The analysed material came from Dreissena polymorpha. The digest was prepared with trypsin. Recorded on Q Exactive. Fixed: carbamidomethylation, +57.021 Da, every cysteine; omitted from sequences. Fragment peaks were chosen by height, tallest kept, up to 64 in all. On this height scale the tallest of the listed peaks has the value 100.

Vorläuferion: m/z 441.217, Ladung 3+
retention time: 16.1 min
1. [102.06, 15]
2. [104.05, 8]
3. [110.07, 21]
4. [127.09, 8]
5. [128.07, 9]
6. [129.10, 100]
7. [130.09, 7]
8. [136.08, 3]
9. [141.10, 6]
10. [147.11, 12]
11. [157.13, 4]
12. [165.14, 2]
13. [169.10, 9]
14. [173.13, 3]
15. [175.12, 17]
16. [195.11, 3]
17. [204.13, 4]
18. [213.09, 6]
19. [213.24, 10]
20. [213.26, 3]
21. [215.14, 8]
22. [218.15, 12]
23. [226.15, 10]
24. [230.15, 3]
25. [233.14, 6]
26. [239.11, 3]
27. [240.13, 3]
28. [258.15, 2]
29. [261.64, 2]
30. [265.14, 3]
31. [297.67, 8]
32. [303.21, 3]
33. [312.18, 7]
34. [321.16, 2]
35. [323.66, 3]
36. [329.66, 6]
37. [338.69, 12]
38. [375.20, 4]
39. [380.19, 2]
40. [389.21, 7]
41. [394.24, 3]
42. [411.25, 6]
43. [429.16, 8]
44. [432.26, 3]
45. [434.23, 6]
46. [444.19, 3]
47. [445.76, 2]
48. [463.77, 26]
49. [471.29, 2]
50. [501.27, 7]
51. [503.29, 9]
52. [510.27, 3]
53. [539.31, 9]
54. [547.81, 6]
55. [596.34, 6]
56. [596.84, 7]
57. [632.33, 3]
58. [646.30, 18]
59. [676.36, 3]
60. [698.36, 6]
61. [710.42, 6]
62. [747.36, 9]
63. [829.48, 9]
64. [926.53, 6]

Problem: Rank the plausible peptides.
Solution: EKGM(+15.99)ITPDTDAK (confidence 0.99)

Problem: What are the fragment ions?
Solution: a1 at 102.06; imm M at 104.05; y1-H2O at 129.10; y1-NH3 at 130.09; y1 at 147.11; y2 at 218.15; a2 at 230.15; b2-H2O at 240.13; b2 at 258.15; y6++ at 323.66; b6-H2O++ at 329.66; internal-PDTD at 429.16; y4 at 434.23; b4-H2O at 444.19; y6 at 646.30
Probable second peptide in the scan: MKDSLDEAERK, 3+, precursor 441.22. Ions: y3 at 432.26; y4 at 503.29; y5 at 632.33; y6 at 747.36